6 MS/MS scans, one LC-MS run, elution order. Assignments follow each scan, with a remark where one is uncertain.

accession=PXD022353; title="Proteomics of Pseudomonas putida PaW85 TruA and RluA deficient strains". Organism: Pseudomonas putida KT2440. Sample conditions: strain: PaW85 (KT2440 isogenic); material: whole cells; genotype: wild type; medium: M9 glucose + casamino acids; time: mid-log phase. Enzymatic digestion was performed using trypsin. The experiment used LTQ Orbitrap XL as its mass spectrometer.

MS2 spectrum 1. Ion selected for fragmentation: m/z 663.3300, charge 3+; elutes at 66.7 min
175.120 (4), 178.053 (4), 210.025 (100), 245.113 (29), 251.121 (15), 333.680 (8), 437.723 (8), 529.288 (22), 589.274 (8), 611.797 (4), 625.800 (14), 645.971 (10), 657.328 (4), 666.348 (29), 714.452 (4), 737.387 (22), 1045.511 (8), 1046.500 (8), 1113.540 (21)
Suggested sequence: AGPYRPVGEGEHAHWAPR isolated at M+1
Estimated confidence: high, 90%
Peak annotations:
175.12,y1
529.29,y4
666.35,y5
333.68,y5^2+
737.39,y6
437.72,y7^2+
1113.54,b11
625.80,b12^2+
657.33,p-17^3+

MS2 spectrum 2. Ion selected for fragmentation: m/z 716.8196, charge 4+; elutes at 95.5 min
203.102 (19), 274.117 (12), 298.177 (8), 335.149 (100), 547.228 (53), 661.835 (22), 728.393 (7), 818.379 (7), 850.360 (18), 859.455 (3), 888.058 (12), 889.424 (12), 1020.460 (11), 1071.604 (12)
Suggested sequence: TTLNGEGLQHEDGHSHMMAGTIPN[Deamidated]C[Carbamidomethyl]R
Estimated confidence: high, 90%
Peak annotations:
335.15,y2
547.23,y4
274.12,y4^2+
818.38,y7
889.42,y8
1020.46,y9
850.36,y23^3+
888.06,y24^3+
203.10,b2
298.18,b3-18

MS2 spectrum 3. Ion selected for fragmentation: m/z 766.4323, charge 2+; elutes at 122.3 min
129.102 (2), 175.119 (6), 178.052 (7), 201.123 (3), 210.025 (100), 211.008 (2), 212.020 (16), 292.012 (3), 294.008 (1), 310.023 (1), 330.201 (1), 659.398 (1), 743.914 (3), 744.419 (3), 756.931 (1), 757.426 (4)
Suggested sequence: TVVSSGLIDRVTQR isolated at M+1
Estimated confidence: low, 60%
Peak annotations:
175.12,y1
659.40,y5
201.12,b2
756.93,p-18^2+
757.43,p-17^2+

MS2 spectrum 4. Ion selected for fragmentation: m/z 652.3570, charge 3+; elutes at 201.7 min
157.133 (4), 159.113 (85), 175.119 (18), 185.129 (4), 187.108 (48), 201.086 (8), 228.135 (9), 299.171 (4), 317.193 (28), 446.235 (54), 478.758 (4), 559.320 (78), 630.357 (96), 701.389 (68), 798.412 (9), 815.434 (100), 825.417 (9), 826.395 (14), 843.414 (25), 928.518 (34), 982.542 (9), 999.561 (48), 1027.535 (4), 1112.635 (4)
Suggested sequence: SVAEQTNLLALNAAIEAAR
Estimated confidence: high, 90%
Other possibilities: AISDQTNLLALNAAIEAAR - very low, 5%
Peak annotations for the first candidate:
175.12,y1
317.19,y3
446.24,y4
559.32,y5
630.36,y6
701.39,y7
815.43,y8
928.52,y9
999.56,y10
1112.64,y11
187.11,b2
843.41,b8
1027.54,b10
798.41,y8-17
982.54,y10-17
825.42,b8-18
826.40,b8-17
159.11,a2
157.13,int LA-28
185.13,int LA
201.09,int AE
228.14,int NL
299.17,int ALN

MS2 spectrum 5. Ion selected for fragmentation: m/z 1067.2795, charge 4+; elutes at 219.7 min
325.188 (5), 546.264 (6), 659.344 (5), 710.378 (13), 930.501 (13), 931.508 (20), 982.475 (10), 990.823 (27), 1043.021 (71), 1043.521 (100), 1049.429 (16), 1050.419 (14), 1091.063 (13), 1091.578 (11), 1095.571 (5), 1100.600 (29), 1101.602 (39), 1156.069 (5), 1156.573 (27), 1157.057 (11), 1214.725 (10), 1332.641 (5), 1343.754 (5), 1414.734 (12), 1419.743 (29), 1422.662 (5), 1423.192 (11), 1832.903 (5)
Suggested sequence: ELTEAGLHVVALERGPMQDTYPEGSYPQVIDELTYSVR isolated at M+3
Estimated confidence: low, 60%
Peak annotations:
982.48,y8
1095.57,y9
1419.74,y12
710.38,y12^2+
1156.07,b21^2+
1422.66,b26^2+
1332.64,b25-17^2+
1156.57,b21^2+ 13C

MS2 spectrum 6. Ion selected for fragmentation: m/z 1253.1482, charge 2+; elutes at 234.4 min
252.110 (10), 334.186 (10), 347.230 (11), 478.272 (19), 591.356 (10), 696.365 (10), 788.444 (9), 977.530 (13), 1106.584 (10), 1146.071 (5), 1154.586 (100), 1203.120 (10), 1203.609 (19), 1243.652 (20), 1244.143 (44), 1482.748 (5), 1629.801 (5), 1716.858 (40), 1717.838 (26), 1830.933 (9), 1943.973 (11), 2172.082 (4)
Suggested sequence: VPHNLNLSFNYVEGESLLMSLK isolated at M+1
Estimated confidence: high, 95%
Peak annotations:
347.23,y3
478.27,y4
591.36,y5
977.53,y9
1106.58,y10
1482.75,y13
1629.80,y14
1716.86,y15
1943.97,y17
1154.59,y20^2+
1203.12,y21^2+
334.19,b3
788.44,b7
1146.07,y20-17^2+
1243.65,p-18^2+
1244.14,p-17^2+
252.11,int HN